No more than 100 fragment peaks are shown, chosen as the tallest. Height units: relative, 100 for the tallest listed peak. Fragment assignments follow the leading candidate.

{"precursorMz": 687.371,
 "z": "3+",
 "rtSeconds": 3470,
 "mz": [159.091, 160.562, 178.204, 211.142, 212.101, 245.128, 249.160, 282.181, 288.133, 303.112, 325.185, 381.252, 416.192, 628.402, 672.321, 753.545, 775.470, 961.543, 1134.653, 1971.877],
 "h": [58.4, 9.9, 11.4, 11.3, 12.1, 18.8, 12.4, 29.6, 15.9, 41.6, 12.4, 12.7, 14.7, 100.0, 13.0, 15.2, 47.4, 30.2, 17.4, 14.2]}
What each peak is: [(159.091, "imm. W"), (211.142, "internal PL"), (245.128, "internal FP"), (282.181, "internal PLA"), (288.133, "internal TW"), (303.112, "b3"), (381.252, "internal PLAV"), (416.192, "b4"), (628.402, "y6"), (775.470, "y7"), (961.543, "y8")]
Plausible peptides: {"AAC(+57.02)LVQNGIATWFPLAVTK": 0.90}
Modified residues: carbamidomethylation on C3; Calculated monoisotopic mass: 2059.0925 Da; Share of listed intensity explained: 76%; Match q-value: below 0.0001; Protein's organism: Saccharomyces cerevisiae; Measured neutral mass: 2059.091 Da

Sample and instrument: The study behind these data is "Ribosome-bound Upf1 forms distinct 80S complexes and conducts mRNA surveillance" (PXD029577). The sample was obtained from Saccharomyces cerevisiae. Sample details: method: Orbitrap Fusion Lumos, C-terminal FLAG tag dataset. Protein cleavage by trypsin.